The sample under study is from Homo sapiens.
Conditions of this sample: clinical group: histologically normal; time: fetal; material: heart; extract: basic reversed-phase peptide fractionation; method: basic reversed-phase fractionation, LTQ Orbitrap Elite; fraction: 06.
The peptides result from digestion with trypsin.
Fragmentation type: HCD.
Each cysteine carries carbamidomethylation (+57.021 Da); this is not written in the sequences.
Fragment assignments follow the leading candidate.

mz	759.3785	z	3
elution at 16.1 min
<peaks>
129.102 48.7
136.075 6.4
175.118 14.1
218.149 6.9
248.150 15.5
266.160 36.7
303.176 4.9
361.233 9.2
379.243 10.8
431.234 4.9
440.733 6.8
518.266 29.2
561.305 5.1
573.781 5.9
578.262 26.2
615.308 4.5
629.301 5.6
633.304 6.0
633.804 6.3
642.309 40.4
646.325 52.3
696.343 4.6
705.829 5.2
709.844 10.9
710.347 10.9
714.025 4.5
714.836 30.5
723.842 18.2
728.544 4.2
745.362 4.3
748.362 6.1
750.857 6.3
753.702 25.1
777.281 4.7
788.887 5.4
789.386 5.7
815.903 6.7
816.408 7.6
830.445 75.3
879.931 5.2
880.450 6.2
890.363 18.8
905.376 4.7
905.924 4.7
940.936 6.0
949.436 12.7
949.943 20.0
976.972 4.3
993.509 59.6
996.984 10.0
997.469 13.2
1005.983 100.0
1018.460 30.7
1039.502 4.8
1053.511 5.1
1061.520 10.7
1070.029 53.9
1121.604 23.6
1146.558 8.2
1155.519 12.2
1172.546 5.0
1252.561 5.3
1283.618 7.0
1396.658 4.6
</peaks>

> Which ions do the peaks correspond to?
  175.12 y1+
  303.18 y2+
  431.23 y3+
  518.27 y4+
  646.33 y5+
  830.45 y7+
  993.51 y8+
  1121.60 y9+
  561.31 y9++
  1396.66 y11+
  905.92 y14++
  949.44 y15++
  1005.98 y16++
  1070.03 y17++
  266.16 b2+
  379.24 b3+
  440.73 b7++
  1155.52 b9+
  578.26 b9++
  1283.62 b10+
  642.31 b10++
  723.84 b11++
  815.90 b13++
  879.93 b14++
  629.30 y5-NH3+
  940.94 y15-NH3++
  996.98 y16-H2O++
  997.47 y16-NH3++
  1061.52 y17-NH3++
  248.15 b2-H2O+
  361.23 b3-H2O+
  633.30 b10-H2O++
  714.84 b11-H2O++
  753.70 precursor-NH3+++
  136.08 immonium Y
  633.80 b10-H2O++ isotope
  816.41 b13++ isotope
  949.94 y15++ isotope

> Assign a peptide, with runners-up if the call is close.
HKISREECDKYALQSQQR
Confidence: 0.99
Lower-ranked matches: none close

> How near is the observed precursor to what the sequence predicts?
Error in ppm: +0.4 (calculated m/z 759.3782).

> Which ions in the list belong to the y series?
y1, y2, y3, y4, y5, y7, y8, y9, y11, y14, y15, y16 and y17.

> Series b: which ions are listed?
b2, b3, b7, b9, b10, b11, b13 and b14.